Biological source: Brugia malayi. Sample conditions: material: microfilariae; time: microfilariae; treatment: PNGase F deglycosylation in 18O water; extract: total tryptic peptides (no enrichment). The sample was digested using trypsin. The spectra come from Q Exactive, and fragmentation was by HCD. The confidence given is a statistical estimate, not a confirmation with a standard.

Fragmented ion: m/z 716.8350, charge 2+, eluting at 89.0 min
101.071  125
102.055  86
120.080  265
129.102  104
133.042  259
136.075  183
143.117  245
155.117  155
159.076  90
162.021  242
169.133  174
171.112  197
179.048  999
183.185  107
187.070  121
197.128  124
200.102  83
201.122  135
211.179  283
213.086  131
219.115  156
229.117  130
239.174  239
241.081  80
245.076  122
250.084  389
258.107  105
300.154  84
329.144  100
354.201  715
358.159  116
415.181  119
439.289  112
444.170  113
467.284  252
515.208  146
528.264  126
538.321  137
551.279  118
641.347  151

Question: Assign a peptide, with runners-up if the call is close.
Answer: AVEDLLVDAQEAC[Carbamidomethyl] (confident)

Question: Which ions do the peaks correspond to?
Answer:
Imm-Q 101.071
Imm-E 102.055
Imm-C(cam) 133.042
a(2) 143.117
b(2) 171.112
y(1) 179.048
y(2) 250.084
b(3) 300.154
AQE internal 329.144
EDL internal 358.159
b(4) 415.181
DAQE internal 444.170
b(5) 528.264
b(6) 641.347